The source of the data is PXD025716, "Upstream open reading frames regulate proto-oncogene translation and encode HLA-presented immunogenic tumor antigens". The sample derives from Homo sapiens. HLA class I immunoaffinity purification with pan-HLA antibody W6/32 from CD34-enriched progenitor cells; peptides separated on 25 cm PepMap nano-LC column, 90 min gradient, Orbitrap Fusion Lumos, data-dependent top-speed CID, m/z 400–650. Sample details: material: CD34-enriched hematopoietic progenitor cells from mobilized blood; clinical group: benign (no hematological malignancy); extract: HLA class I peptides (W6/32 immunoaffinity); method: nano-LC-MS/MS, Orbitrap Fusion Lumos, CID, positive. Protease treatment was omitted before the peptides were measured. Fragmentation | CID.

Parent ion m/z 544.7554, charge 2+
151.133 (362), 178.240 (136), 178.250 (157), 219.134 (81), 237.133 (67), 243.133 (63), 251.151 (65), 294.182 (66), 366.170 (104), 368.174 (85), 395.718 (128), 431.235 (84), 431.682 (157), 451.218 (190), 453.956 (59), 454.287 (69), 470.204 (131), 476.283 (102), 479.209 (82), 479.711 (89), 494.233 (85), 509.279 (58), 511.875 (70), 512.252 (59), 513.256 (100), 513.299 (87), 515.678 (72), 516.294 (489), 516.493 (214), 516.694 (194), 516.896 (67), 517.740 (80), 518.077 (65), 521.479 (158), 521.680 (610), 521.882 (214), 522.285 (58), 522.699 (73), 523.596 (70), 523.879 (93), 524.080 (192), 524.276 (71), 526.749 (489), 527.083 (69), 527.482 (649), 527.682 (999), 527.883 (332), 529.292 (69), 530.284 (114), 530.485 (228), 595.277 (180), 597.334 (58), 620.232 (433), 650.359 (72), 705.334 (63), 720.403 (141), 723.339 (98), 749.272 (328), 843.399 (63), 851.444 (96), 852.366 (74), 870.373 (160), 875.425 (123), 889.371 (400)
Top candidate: EHVQTQM[+15.9949]SL
Conf.: 0.90
Other candidates: none close
Modified residues: oxidation on M7
Formula: C44H73N13O17S
Intensity explained: 11%
Backbone bonds with an ion: 5 of 8
From protein: Coiled-coil domain-containing protein 14 (CCDC14, Q49A88)
Position in protein: 212-220
Species: Homo sapiens
Peak annotations: y2 = 219.134, y3 = 366.170, b4 = 494.233, b5 = 595.277, b6 = 723.339, b7 = 870.373, b8^2 = 479.209, b6-H2O = 705.334, b7-H2O = 852.366, b8-H2O^2 = 470.204, b8^2 isotope = 479.711